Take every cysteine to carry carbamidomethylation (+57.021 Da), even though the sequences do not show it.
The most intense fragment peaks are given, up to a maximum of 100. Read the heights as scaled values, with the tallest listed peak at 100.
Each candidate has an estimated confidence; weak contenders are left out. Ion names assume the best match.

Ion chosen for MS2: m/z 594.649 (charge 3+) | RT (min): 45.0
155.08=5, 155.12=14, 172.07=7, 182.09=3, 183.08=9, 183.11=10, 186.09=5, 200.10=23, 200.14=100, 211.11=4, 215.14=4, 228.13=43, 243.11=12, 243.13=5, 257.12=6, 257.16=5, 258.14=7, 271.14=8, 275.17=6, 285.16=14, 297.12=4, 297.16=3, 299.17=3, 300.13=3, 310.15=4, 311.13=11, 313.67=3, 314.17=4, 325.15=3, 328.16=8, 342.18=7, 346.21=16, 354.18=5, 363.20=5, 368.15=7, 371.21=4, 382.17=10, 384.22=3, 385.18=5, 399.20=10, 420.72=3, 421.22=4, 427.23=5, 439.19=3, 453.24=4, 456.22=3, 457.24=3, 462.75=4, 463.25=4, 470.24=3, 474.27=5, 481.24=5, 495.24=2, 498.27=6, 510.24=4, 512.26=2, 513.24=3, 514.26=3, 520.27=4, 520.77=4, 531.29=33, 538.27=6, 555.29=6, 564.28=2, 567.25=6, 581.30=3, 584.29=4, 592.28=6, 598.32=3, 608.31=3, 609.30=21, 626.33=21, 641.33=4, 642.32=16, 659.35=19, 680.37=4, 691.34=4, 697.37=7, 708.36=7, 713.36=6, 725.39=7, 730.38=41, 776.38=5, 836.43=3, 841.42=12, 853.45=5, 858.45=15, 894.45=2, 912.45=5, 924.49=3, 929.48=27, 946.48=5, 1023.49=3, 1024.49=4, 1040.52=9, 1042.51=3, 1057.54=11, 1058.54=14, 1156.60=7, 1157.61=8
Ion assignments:
* 275.17 = y(2) +QK
* 346.21 = y(3) +A
* 474.27 = y(4) +Q
* 531.29 = y(5) +G
* 659.35 = y(6) +Q
* 730.38 = y(7) +A
* 858.45 = y(8) +Q
* 929.48 = y(9) +A
* 1057.54 = y(10) +Q
* 1156.60 = y(11) +V
* 228.13 = b(2) +NI
* 285.16 = b(3) +G
* 384.22 = b(4) +V
* 498.27 = b(5) +N
* 555.29 = b(6) +G
* 626.33 = b(7) +A
* 725.39 = b(8) +V
* 853.45 = b(9) +Q
* 924.49 = b(10) +A
* 258.14 = y(2)-NH3
* 457.24 = y(4)-NH3
* 514.26 = y(5)-NH3
* 642.32 = y(6)-NH3
* 713.36 = y(7)-NH3
* 841.42 = y(8)-NH3
* 912.45 = y(9)-NH3
* 1040.52 = y(10)-NH3
* 691.34 = y(14)-NH3^2
* 211.11 = b(2)-NH3
* 481.24 = b(5)-NH3
* 538.27 = b(6)-NH3
* 608.31 = b(7)-H2O
* 609.30 = b(7)-NH3
* 708.36 = b(8)-NH3
* 836.43 = b(9)-NH3
* 200.14 = a(2)
* 257.16 = a(3)
* 172.07 = int NG
* 186.09 = int QG
* 200.10 = int QA
* 243.11 = int NGA
* 257.12 = int AQG
* 271.14 = int GVN
* 299.17 = int AVQ
* 328.16 = int QAQ
* 342.18 = int VNGA
* 385.18 = int QAQG
* 399.20 = int QAQA
* 427.23 = int VQAQ
* 1058.54 = y(10)+i
* 1157.61 = y(11)+i
Possible peptides: {"NIGVNGAVQAQAQGQAQK": "firm"}
Molecular formula: C73H124N26O26
Explained intensity: 74%
Bonds covered: 15 of 17
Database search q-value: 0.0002
Protein match: Uncharacterized protein (RvY_00879-1, A0A1D1ULI0)
Species: Ramazzottius varieornatus
Neutral mass: 1780.925 Da

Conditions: The study covers Ramazzottius varieornatus and Hypsibius exemplaris. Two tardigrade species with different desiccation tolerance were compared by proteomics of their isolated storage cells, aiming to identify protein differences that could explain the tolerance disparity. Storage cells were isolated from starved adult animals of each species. Sample details: material: storage cells; treatment: starved 48 h. Digestion: trypsin. Mass spectrometer Orbitrap Exploris 480, fragmentation HCD.